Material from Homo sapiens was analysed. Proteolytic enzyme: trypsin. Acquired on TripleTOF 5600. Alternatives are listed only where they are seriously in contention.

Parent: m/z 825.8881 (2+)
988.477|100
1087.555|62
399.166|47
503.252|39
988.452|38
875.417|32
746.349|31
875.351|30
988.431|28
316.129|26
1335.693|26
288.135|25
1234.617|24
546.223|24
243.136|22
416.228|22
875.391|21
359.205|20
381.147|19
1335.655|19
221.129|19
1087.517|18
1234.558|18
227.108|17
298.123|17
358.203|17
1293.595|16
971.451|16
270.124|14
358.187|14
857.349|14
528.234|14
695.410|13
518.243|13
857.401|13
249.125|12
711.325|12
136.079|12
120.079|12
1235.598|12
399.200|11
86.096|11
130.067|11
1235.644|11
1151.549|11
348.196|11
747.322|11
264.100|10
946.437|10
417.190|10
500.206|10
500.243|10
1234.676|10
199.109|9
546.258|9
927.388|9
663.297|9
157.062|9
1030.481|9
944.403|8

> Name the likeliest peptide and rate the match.
EWTFVIENESPSGR, 0.99

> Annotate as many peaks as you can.
- y4, 416.23
- y5 +S, 503.25
- y7 +NE, 746.35
- y8 +E, 875.39
- y9 +I, 988.48
- y10 +V, 1087.56
- y11 +F, 1234.62
- y12 +T, 1335.66
- b2 +EW, 316.13
- y4-NH3, 399.20
- y9-NH3, 971.45
- b2-H2O, 298.12
- b3-H2O, 399.17
- a2, 288.14
- internal TF-CO, 221.13
- internal IE, 243.14
- internal TF, 249.13
- internal TFV, 348.20
- immonium L/I, 86.10
- immonium F, 120.08